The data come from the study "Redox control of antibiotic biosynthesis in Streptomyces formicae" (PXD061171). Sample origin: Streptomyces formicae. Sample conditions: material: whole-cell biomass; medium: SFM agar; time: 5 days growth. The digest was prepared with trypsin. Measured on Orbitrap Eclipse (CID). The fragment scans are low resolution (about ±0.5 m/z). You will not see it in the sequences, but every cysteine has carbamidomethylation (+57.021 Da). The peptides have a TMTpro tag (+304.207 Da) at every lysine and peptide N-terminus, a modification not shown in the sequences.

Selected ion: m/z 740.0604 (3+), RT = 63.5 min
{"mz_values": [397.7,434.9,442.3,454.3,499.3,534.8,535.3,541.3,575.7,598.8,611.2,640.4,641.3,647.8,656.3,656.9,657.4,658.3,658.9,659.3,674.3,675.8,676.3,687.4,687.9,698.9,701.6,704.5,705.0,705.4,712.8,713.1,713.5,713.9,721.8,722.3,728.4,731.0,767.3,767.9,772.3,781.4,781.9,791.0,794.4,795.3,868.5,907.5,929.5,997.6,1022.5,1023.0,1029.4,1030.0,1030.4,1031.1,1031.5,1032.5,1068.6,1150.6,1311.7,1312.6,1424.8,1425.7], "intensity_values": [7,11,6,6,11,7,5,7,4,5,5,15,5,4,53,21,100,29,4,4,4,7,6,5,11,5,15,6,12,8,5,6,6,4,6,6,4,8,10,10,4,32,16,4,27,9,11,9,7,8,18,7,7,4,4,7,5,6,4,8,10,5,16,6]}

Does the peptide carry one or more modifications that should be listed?
Modifications to report: none.

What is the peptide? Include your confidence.
HVVIDEAQDLHPAQWR (99%)

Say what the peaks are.
397.7: y6^2; 434.9: b5^2; 442.3: b1; 454.3: y7^2; 499.3: b6^2; 534.8: b7^2; 541.3: b2; 598.8: b8^2; 611.2: y10^2; 640.4: b3; 641.3: b3 isotope; 656.3: b9^2; 657.4: y5; 658.3: y5 isotope; 675.8: y11^2; 712.8: b10^2; 781.4: b11^2; 794.4: y6; 795.3: y6 isotope; 868.5: b5; 907.5: y7; 929.5: b14^2; 997.6: b6; 1022.5: y8 or b15^2; 1068.6: b7; 1150.6: y9; 1311.7: b9; 1312.6: b9 isotope; 1424.8: b10; 1425.7: b10 isotope

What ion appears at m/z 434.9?
The signal at m/z 434.9 corresponds to b5^2, namely the first 5 residues (HVVID), charge 2+.

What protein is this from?
DNA 3'-5' helicase (KY5_6030c, A0A291QHL9), residues 472 to 487.